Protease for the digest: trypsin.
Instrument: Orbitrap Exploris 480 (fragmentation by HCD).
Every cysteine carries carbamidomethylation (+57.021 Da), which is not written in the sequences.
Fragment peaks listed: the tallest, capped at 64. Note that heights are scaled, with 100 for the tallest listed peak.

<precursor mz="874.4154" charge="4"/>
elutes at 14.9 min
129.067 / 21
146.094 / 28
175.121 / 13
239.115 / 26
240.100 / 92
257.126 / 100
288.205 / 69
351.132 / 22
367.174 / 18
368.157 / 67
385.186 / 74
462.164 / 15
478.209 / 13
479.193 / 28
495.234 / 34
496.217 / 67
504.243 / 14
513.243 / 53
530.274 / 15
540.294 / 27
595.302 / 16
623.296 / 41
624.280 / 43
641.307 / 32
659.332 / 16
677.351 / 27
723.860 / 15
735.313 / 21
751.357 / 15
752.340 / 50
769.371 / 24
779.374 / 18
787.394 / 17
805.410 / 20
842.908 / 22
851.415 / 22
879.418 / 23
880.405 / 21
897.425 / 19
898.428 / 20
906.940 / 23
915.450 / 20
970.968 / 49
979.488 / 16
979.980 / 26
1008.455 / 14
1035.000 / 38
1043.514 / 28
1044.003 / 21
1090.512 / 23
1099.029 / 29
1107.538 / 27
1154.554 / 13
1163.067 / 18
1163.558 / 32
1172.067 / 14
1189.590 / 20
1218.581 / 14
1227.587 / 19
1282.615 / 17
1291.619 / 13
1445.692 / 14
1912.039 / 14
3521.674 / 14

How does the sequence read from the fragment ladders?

The precursor appears at m/z 874.4154 with charge 4+; its neutral mass is 3493.632 Da.

y fragments, read from the C-terminus, starting with one water and one proton (19.018):
y1 175.121: +156.103 = R
y2 288.205: +113.084 = L/I
y4 540.294: +252.089 = a mass that would fit D + H
y5 677.351: +137.057 = H
y6 805.410: +128.059 = Q
y? 1189.590: +384.180 = an open gap
y? 1445.692: +256.102 = a gap consistent with Q + Q
From the final y ion to the whole peptide (MH+): 2048.95 = an open gap

b series | from N-terminus | start H+ (1.007):
b2 257.126: +256.119 = a gap consistent with Q + Q
b3 385.186: +128.060 = Q
b4 513.243: +128.057 = Q
b5 641.307: +128.064 = Q
b6 769.371: +128.064 = Q
b7 897.425: +128.054 = Q

Between the cleavages of b 897.425 and y 1445.692, by the precursor mass: 1152.53 = an open gap

Partial sequence: {256.119}QQQQQ{1152.53}{256.102}{384.180}QH{252.089}LR. Each L may be isoleucine.

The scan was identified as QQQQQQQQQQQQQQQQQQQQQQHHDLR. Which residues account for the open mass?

The gap of 256.119 is QQ, calculated 256.117.
The gap of 1152.53 is QQQQQQQQQ, calculated 1152.527.
The gap of 256.102 is QQ, calculated 256.117.
The gap of 384.180 is QQQ, calculated 384.176.
The gap of 252.089 is HD, calculated 252.086.
Whole peptide: calculated 3493.629 Da, measured 3493.632.

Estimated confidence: very high, 99%
Assigned peaks: {"y1 +R": 175.121, "y2 +L": 288.205, "y4 +HD": 540.294, "y5 +H": 677.351, "y6 +Q": 805.410, "y9 +QQQ": 1189.590, "y9(2+)": 595.302, "y10(2+) +Q": 659.332, "y11 +Q": 1445.692, "y12(2+) +Q": 787.394, "y13(2+) +Q": 851.415, "y14(2+) +Q": 915.450, "y15(2+) +Q": 979.488, "y16(2+) +Q": 1043.514, "y17(2+) +Q": 1107.538, "b2 +QQ": 257.126, "b3 +Q": 385.186, "b4 +Q": 513.243, "b5 +Q": 641.307, "b6 +Q": 769.371, "b7 +Q": 897.425, "y13-NH3(2+)": 842.908, "y14-NH3(2+)": 906.940, "y15-NH3(2+)": 970.968, "y16-NH3(2+)": 1035.000, "y17-NH3(2+)": 1099.029, "y18-NH3(2+)": 1163.067, "b2-H2O": 239.115, "b2-NH3": 240.100, "b3-H2O": 367.174, "b3-NH3": 368.157, "b4-H2O": 495.234, "b4-NH3": 496.217, "b5-H2O": 623.296, "b5-NH3": 624.280, "b6-H2O": 751.357, "b6-NH3": 752.340, "b7-H2O": 879.418, "b7-NH3": 880.405, "b8-NH3": 1008.455, "b7 13C": 898.428}